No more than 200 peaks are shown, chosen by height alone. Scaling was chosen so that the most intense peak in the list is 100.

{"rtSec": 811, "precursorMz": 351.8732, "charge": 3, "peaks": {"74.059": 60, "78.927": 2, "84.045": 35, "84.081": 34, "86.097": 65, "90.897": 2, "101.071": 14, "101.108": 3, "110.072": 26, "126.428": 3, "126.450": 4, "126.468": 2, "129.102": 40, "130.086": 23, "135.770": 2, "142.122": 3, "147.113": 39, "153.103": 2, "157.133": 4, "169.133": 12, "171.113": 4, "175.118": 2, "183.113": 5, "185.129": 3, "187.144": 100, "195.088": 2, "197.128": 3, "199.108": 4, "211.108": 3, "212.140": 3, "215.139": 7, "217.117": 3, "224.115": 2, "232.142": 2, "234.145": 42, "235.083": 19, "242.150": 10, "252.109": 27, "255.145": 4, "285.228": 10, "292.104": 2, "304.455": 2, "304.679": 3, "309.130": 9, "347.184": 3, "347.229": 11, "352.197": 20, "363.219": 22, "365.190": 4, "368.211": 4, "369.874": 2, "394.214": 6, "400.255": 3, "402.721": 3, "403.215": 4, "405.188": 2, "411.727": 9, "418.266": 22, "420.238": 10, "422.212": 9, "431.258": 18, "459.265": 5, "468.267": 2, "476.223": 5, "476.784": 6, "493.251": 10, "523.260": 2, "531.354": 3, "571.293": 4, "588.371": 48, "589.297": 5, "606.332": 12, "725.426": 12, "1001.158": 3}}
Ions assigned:
  147.113 y1
  74.059 y1^2
  234.145 y2
  347.229 y3
  418.266 y4
  531.354 y5
  588.371 y6
  725.426 y7
  363.219 y7^2
  420.238 y8^2
  476.784 y9^2
  215.139 b2
  523.260 b5
  129.102 y1-18
  130.086 y1-17
  217.117 y2-17
  400.255 y4-18
  411.727 y8-17^2
  468.267 y9-17^2
  197.128 b2-18
  187.144 a2
  157.133 int IA-28
  171.113 int GI
  185.129 int IA
  195.088 int HG
  224.115 int NH-28
  242.150 int GIA
  252.109 int NH
  309.130 int NHG
  365.190 int LNH
  422.212 int LNHG
  84.081 immonium K-17
  86.097 immonium L/I
  101.108 immonium K
  110.072 immonium H
Best match: TLNHGIALSK [0.99]
Mods: none; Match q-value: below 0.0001; From protein: Pyrroloquinoline quinone-dependent pyranose dehydrogenase beta-propeller domain-containing protein (SMACR_09305, A0A8S8ZWW0); Residues: 99-108; Precursor neutral mass: 1052.598 Da

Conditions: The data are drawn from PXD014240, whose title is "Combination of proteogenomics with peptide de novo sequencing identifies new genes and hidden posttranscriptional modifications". The sample under study is from Sordaria macrospora. Conditions of this sample: strain: R19027 (wild type); genotype: wild type; genome: PRJNA391581; material: mycelium; time: 7 days; medium: BMM liquid medium; method: trypsin digestion, pH 8. Proteins were proteolysed with trypsin.